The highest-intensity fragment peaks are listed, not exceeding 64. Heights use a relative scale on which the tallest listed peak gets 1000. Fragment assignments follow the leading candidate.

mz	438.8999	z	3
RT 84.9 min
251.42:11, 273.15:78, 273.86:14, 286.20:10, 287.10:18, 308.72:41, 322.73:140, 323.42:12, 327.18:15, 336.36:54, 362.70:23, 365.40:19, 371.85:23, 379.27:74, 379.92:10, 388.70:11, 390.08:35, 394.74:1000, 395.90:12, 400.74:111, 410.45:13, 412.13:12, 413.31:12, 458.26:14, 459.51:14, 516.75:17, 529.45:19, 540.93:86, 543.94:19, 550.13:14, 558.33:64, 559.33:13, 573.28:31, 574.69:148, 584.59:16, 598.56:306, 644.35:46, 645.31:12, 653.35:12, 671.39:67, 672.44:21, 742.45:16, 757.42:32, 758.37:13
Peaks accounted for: 322.73 b6++ | 336.36 y5++ | 371.85 y6++ | 379.27 b7++ | 394.74 y10-H2O+++ | 400.74 y10+++ | 558.33 y4 | 559.33 y4 iso1 | 573.28 b5 | 598.56 b10++ | 644.35 b6 | 645.31 b6 iso1 | 671.39 y5 | 672.44 y5 iso1 | 757.42 b7 | 758.37 b7 iso1
Assignment: DPRGFALKFYT
Confidence: 99%
Elemental formula: C63H91N15O16
Error: +0.8 ppm
Cleavages seen: 5 of 10
Source protein: Catalase (cta1, P55306)
Taxon: Schizosaccharomyces pombe

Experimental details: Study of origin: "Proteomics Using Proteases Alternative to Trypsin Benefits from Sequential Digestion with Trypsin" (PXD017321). The sample analysed here came from Schizosaccharomyces pombe OY26. Recorded for this sample: strain: oy26; material: whole cell lysate; extract: in-gel digest with AspN. Proteins were subjected to digestion with Asp-N. Fragmentation by CID; spectra measured on LTQ Orbitrap Elite. Expect fragment mass errors of up to 0.5 m/z.